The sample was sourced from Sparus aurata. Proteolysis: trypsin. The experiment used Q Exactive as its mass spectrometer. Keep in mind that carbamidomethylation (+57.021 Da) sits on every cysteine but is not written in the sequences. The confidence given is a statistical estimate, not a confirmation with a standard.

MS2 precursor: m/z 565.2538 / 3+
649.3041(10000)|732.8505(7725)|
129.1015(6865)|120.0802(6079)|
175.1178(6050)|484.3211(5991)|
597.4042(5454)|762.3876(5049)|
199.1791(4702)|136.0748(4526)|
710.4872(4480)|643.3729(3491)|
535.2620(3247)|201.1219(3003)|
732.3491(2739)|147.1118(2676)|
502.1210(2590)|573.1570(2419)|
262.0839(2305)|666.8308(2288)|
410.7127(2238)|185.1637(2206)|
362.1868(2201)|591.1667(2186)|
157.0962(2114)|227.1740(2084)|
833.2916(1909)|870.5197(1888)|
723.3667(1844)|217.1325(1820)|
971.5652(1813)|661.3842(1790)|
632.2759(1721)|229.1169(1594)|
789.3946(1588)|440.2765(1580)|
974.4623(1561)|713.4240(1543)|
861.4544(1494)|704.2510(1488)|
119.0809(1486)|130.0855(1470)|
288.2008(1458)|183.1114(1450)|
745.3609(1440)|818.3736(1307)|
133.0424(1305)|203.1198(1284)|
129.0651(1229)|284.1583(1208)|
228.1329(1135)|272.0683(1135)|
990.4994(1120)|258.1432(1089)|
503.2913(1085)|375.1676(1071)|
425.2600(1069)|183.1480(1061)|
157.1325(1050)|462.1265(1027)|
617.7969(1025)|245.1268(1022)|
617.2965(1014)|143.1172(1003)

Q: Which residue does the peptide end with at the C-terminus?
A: Arginine, written R.

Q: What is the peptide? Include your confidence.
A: ECDDAIEVLNSCIR
Reliability: very strong

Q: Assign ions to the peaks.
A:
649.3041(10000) y5|732.8505(7725) n/a|
129.1015(6865) n/a|120.0802(6079) n/a|
175.1178(6050) y1|484.3211(5991) n/a|
597.4042(5454) n/a|762.3876(5049) y6|
199.1791(4702) n/a|136.0748(4526) n/a|
710.4872(4480) n/a|643.3729(3491) n/a|
535.2620(3247) y4|201.1219(3003) n/a|
732.3491(2739) n/a|147.1118(2676) n/a|
502.1210(2590) b4-H2O|573.1570(2419) b5-H2O|
262.0839(2305) a2|666.8308(2288) n/a|
410.7127(2238) n/a|185.1637(2206) n/a|
362.1868(2201) n/a|591.1667(2186) b5|
157.0962(2114) n/a|227.1740(2084) n/a|
833.2916(1909) b7|870.5197(1888) n/a|
723.3667(1844) n/a|217.1325(1820) n/a|
971.5652(1813) n/a|661.3842(1790) n/a|
632.2759(1721) y5-NH3|229.1169(1594) n/a|
789.3946(1588) n/a|440.2765(1580) n/a|
974.4623(1561) n/a|713.4240(1543) n/a|
861.4544(1494) y7|704.2510(1488) b6|
119.0809(1486) n/a|130.0855(1470) n/a|
288.2008(1458) y2|183.1114(1450) n/a|
745.3609(1440) y6-NH3|818.3736(1307) n/a|
133.0424(1305) imm(C(cam))|203.1198(1284) n/a|
129.0651(1229) n/a|284.1583(1208) n/a|
228.1329(1135) n/a|272.0683(1135) b2-H2O|
990.4994(1120) y8|258.1432(1089) n/a|
503.2913(1085) n/a|375.1676(1071) n/a|
425.2600(1069) n/a|183.1480(1061) n/a|
157.1325(1050) n/a|462.1265(1027) internal-CDDA|
617.7969(1025) n/a|245.1268(1022) n/a|
617.2965(1014) n/a|143.1172(1003) n/a